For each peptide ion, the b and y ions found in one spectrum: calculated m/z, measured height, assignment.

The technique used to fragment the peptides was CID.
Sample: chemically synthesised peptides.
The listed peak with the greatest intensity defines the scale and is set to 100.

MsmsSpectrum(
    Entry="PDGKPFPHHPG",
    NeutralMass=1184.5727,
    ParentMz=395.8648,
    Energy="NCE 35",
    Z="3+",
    mz_values=[916.4788, 876.4363, 788.3839, 642.3246, 555.7776, 544.2626, 507.2512, 495.2562, 487.2538, 458.7430, 447.2099, 438.7218, 370.1923, 346.1692, 321.6659, 310.1510, 272.6350, 270.1085, 213.0870, 199.6053, 173.0921, 155.5791],
    intensity_values=[4.0, 2.0, 7.0, 4.0, 5.0, 50.0, 100.0, 11.0, 26.0, 8.0, 7.0, 9.0, 25.0, 4.0, 12.0, 6.0, 12.0, 2.0, 7.0, 1.0, 35.0, 2.0],
    assignment=["y8", "b8", "y7", "b6", "b10 2+", "y5", "b9 2+", "b5", "y9 2+", "y8 2+", "y4", "b8 2+", "b7 2+", "y6 2+", "b6 2+", "y3", "y5 2+", "b3", "b2", "b4 2+", "y2", "y3 2+"]
)

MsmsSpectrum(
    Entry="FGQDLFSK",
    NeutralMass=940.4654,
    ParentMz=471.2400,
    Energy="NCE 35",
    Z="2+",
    mz_values=[795.3672, 794.4043, 737.3828, 708.3351, 609.3243, 561.2667, 494.2973, 448.1827, 397.7058, 381.2133, 369.1951, 333.1557, 305.1658, 234.1448, 205.0972, 147.1128],
    intensity_values=[34.0, 100.0, 99.0, 12.0, 99.0, 12.0, 39.0, 32.0, 2.0, 47.0, 34.0, 22.0, 3.0, 32.0, 44.0, 5.0],
    assignment=["b7", "y7", "y6", "b6", "y5", "b5", "y4", "b4", "y7 2+", "y3", "y6 2+", "b3", "y5 2+", "y2", "b2", "y1"]
)

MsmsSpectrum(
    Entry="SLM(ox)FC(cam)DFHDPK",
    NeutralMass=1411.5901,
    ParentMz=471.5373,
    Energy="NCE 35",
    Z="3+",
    mz_values=[606.7443, 585.2231, 533.2266, 459.6924, 348.1588, 244.1656, 201.1234],
    intensity_values=[23.0, 100.0, 5.0, 2.0, 1.0, 30.0, 4.0],
    assignment=["y9 2+", "b9 2+", "y8 2+", "y7 2+", "b3", "y2", "b2"]
)

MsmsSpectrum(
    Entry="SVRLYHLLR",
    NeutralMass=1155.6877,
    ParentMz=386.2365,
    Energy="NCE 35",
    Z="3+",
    mz_values=[756.4152, 619.3562, 538.3460, 535.3351, 491.7953, 485.8009, 456.2929, 435.2532, 407.7503, 401.2871, 378.7112, 351.2083, 343.2088, 310.1818, 288.2030, 269.6766, 201.1472, 187.1077, 175.1190],
    intensity_values=[9.0, 33.0, 20.0, 5.0, 3.0, 26.0, 8.0, 14.0, 1.0, 100.0, 70.0, 3.0, 4.0, 1.0, 41.0, 36.0, 1.0, 1.0, 10.0],
    assignment=["b6", "b5", "y4", "y8 2+", "b8 2+", "y7 2+", "b4", "b7 2+", "y6 2+", "y3", "b6 2+", "y5 2+", "b3", "b5 2+", "y2", "y4 2+", "y3 2+", "b2", "y1"]
)

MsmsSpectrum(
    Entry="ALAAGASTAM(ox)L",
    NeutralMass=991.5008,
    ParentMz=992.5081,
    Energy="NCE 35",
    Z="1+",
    mz_values=[861.4135, 808.3869, 737.3498, 714.3781, 666.3127, 643.3409, 609.2913, 542.2933, 538.2542, 455.2613, 451.2221, 384.2242, 350.1744, 279.1373],
    intensity_values=[100.0, 59.0, 66.0, 55.0, 45.0, 23.0, 17.0, 14.0, 33.0, 14.0, 6.0, 4.0, 4.0, 1.0],
    assignment=["b10", "y9", "y8", "b9", "y7", "b8", "y6", "b7", "y5", "b6", "y4", "b5", "y3", "y2"]
)